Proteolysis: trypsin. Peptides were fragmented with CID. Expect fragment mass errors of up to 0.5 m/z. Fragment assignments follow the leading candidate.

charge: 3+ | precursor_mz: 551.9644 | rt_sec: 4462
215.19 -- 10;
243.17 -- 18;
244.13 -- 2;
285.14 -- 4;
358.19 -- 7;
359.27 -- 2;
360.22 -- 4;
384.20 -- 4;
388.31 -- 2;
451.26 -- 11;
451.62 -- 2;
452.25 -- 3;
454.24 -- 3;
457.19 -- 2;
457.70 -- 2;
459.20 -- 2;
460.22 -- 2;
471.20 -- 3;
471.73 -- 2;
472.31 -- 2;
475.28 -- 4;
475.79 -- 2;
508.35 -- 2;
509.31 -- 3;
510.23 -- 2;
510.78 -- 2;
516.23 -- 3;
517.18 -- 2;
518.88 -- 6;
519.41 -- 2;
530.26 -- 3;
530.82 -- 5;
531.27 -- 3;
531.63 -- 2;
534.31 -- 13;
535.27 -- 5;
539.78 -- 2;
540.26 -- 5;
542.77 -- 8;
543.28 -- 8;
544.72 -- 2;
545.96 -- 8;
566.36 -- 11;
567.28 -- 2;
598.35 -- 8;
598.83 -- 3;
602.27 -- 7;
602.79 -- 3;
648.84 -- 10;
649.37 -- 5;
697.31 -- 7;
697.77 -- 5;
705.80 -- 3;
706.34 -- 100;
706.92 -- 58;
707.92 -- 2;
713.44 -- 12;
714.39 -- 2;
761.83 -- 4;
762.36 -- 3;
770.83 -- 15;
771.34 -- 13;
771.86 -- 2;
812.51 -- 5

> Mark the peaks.
a(2)	215.19
b(2)	243.17
b(3)	358.19
y(1)	451.26
b(4)	459.20
y(5)^2	475.28
y(2)	566.36
y(2) 13C	567.28
y(7)^2	598.35
b(10)^2	602.27
y(8)^2	648.84
y(9)^2	706.34
y(3)	713.44
y(3) 13C	714.39
y(10)^2	770.83
y(4)	812.51

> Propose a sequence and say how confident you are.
{"IEDTVFHVFDK[+304.2071]": "99%"}

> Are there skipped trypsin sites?
No.